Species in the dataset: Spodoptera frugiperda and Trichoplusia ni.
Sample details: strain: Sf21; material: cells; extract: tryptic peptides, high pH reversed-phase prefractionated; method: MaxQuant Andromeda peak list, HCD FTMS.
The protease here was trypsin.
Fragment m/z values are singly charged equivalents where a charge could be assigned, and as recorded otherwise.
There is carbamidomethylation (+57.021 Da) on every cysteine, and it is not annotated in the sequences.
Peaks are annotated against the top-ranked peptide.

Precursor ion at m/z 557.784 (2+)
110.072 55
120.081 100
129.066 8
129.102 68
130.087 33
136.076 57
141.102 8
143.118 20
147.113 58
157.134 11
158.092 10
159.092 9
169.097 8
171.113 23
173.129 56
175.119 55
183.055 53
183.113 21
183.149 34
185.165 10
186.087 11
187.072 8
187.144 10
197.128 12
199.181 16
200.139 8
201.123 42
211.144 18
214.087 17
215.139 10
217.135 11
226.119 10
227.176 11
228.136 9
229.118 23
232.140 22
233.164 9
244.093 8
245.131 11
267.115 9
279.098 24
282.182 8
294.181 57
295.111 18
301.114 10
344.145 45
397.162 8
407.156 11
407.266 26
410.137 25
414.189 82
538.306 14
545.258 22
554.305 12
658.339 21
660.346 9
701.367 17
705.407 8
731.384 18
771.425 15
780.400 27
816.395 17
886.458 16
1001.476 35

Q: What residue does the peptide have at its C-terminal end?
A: Lysine (K).

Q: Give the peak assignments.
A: {"147.113": "y1", "294.181": "y2", "407.266": "y3", "538.306": "y4", "701.367": "y5", "816.395": "y6", "1001.476": "y8", "171.113": "b2", "129.102": "y1-H2O", "130.087": "y1-NH3", "143.118": "a2", "301.114": "int. GQD", "407.156": "int. QDY", "410.137": "int. DYM", "120.081": "imm(F)", "136.076": "imm(Y)"}

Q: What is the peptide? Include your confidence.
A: LGQDYMIFK
Match confidence: 99%

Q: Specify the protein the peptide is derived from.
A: eIF-4F 25 kDa subunit (LOC118262073, A0A9R0E251, Spodoptera frugiperda), residues 93 to 101 (other genes whose proteins hold it: 1).